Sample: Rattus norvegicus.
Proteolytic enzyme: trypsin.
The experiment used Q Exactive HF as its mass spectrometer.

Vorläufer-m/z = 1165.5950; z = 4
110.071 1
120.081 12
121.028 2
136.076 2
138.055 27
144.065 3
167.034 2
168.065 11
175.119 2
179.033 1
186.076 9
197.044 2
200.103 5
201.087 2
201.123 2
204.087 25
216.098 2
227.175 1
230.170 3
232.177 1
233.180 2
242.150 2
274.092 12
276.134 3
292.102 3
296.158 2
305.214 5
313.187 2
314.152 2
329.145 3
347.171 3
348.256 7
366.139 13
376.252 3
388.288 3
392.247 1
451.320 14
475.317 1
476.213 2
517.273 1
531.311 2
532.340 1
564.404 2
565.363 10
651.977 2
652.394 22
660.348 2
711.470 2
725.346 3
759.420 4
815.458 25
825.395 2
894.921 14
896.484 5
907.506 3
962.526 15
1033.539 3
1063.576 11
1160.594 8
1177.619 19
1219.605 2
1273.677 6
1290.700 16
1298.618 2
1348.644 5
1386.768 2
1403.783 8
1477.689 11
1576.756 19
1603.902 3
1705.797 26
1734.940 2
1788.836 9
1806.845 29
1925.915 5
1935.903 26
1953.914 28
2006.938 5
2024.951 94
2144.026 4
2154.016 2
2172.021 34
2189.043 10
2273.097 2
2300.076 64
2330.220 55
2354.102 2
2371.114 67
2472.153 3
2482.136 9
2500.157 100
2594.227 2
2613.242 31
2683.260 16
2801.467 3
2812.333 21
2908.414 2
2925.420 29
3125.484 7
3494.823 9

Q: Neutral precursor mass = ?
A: 4658.351 Da, from (m/z − 1.00728) × 4.

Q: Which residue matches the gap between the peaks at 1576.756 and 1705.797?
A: Difference 129.041, in line with glutamate (E) (residue mass 129.043).

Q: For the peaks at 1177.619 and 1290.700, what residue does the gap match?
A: A difference of 113.081 is observed; it matches leucine or isoleucine (L/I), residue mass 113.084.

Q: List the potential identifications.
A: [TMTpro]-PEEVHHGEEEVETFAFQAEIAQLMSLIINTFYSNK[TMTpro]
Confidence in the match: 98%
Competing matches: -

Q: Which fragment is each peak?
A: 110.071 -> Imm-H, 120.081 -> Imm-F, 136.076 -> Imm-Y, 200.103 -> internal QA, 201.087 -> internal AE, 201.123 -> internal SL, 216.098 -> internal NT, 227.175 -> internal LI, 242.150 -> internal QL, 276.134 -> internal FQ, 305.214 -> whole tag, 313.187 -> internal IAQ, 329.145 -> internal QAE, 347.171 -> internal AFQ, 451.320 -> y1, 476.213 -> internal FQAE, 517.273 -> b6++, 531.311 -> b2, 565.363 -> y2, 651.977 -> b14+++, 652.394 -> y3, 660.348 -> b3, 759.420 -> b4, 815.458 -> y4, 894.921 -> b13-H2O++, 896.484 -> b5, 962.526 -> y5, 1033.539 -> b6, 1063.576 -> y6, 1160.594 -> y7-NH3, 1177.619 -> y7, 1219.605 -> b8, 1273.677 -> y8-NH3, 1290.700 -> y8, 1298.618 -> b20-NH3++, 1348.644 -> b9, 1386.768 -> y9-NH3, 1403.783 -> y9, 1477.689 -> b10, 1576.756 -> b11, 1603.902 -> y11, 1705.797 -> b12, 1734.940 -> y12, 1788.836 -> b13-H2O, 1806.845 -> b13, 1925.915 -> a14, 1935.903 -> b14-H2O, 1953.914 -> b14, 2006.938 -> b15-H2O, 2024.951 -> b15, 2144.026 -> a16, 2154.016 -> b16-H2O, 2172.021 -> b16, 2300.076 -> b17, 2354.102 -> b18-NH3, 2371.114 -> b18, 2472.153 -> a19, 2482.136 -> b19-H2O, 2500.157 -> b19, 2613.242 -> b20, 2812.333 -> b22, 2908.414 -> b23-NH3, 2925.420 -> b23, 3125.484 -> b25-H2O

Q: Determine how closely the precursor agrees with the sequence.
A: The calculated m/z is 1165.5948, so the error is +0.2 ppm.

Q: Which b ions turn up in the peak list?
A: b2, b3, b4, b5, b6, b8, b9, b10, b11, b12, b13, b14, b15, b16, b17, b18, b19, b20, b22 and b23.